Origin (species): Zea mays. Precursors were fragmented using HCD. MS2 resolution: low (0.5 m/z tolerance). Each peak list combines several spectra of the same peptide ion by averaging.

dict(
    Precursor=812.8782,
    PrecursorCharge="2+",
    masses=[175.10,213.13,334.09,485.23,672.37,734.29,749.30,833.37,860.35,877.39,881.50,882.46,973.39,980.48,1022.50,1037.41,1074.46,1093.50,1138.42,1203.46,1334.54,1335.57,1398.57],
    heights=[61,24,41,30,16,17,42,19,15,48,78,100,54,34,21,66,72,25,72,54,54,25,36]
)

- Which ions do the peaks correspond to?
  [(175.10, "y1"), (749.30, "y6"), (860.35, "y7-NH3"), (877.39, "y7"), (1037.41, "y8"), (1138.42, "y9"), (1398.57, "y11")]

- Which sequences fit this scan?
  LLMETC(cam)QEAM(ox)NLR
Confidence: 0.99
Not ruled out: none found